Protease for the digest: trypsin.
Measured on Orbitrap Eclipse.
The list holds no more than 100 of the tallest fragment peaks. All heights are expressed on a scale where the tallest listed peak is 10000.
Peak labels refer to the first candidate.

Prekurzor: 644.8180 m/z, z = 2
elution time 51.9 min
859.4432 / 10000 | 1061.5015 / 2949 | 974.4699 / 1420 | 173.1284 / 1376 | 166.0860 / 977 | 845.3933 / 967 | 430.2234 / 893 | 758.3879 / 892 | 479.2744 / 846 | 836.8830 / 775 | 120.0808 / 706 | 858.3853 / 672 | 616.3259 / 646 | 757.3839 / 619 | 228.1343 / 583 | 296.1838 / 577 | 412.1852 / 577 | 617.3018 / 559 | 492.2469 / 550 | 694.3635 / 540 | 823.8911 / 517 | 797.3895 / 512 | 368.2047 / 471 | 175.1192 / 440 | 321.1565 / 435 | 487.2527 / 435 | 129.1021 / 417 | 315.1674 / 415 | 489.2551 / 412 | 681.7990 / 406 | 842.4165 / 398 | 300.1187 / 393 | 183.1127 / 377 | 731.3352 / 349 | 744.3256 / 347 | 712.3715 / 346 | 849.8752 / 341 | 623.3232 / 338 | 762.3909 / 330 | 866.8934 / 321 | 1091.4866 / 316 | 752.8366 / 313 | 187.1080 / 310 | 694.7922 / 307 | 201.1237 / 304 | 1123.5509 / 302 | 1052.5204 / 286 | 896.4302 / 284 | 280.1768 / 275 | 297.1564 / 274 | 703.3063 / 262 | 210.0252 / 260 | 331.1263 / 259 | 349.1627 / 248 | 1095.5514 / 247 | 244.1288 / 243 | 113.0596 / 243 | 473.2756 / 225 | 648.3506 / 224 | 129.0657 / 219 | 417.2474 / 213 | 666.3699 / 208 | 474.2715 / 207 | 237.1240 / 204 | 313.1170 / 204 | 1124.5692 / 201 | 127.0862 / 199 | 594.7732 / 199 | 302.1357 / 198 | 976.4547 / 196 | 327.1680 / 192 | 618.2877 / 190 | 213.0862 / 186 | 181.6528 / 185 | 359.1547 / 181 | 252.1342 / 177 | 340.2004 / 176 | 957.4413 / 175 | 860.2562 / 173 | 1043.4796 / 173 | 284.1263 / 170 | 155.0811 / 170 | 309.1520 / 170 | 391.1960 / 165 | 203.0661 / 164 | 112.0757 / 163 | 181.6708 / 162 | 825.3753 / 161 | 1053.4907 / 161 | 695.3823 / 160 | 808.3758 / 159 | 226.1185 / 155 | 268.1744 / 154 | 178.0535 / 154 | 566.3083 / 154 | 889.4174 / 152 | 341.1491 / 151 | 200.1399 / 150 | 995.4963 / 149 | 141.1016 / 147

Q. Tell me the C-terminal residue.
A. Phenylalanine, i.e. F.

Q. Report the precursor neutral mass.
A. From (m/z − 1.00728) × 2 we get 1287.621 Da.

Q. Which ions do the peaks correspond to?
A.
859.4432,y8
1061.5015,y10
974.4699,y9
166.0860,y1
430.2234,y8++
120.0808,F immonium
228.1343,b3
412.1852,b5-H2O
492.2469,y5
797.3895,b8
368.2047,int. PNR
315.1674,b4
842.4165,y8-NH3
300.1187,int. SDP
623.3232,int. PNRPTG
762.3909,y7
187.1080,int. VS
1123.5509,b12
1052.5204,b11
297.1564,b4-H2O
1095.5514,a12
244.1288,int. GVS
648.3506,y6
129.0657,b2
237.1240,y2
302.1357,int. VSD
327.1680,int. PTGA
213.0862,int. DP
359.1547,int. GVSD
957.4413,y9-NH3
1043.4796,y10-H2O
284.1263,int. VSD-H2O
203.0661,int. SD
226.1185,int. GVS-H2O
566.3083,int. PNRPT
200.1399,a3
995.4963,b10

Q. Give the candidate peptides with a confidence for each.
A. AGVSDPNRPTGAF
Confidence: very strong, 99%

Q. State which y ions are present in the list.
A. y1, y2, y5, y6, y7, y8, y9 and y10.

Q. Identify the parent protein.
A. Chaperone protein ClpB (clpB, P9WPD1), residues 591 to 603.